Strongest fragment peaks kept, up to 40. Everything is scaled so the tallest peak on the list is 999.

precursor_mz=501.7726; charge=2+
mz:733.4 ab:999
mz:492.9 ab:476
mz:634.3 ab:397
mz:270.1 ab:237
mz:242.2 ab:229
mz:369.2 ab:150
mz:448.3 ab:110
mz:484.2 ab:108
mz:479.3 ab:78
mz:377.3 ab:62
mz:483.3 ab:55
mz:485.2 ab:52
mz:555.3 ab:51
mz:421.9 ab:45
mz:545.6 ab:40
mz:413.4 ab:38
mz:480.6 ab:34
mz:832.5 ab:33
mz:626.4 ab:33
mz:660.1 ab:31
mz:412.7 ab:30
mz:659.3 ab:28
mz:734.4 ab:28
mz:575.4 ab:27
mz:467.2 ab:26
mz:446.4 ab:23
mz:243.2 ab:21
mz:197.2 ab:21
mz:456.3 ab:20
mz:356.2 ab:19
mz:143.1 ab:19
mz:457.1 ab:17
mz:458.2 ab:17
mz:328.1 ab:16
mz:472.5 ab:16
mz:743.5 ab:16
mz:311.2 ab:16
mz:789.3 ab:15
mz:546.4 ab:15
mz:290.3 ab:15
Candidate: (cam)-LVVWASDR - probable, 85%
Modified residues: carbamidomethylation on the N-terminus; Precursor mass error: +1.2 ppm; Organism: Mus musculus; Residues the ladder does not order: D7-R8
Explained peaks:
143.1 a1
242.2 a2
270.1 b2
290.3 y2
369.2 b3
377.3 y3
448.3 y4
492.9 precursor-H2O^2+
555.3 b4
626.4 b5
634.3 y5
733.4 y6
734.4 y6 isotope
832.5 y7

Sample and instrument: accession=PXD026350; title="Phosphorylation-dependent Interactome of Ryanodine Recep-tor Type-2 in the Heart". Derived from Mus musculus. Conditions of this sample: material: heart ventricle lysate; treatment: no antibody (beads only). The proteins were cleaved with trypsin. Run on LTQ Orbitrap Discovery, fragmented with CID. Fragment m/z values are accurate only to about 0.5.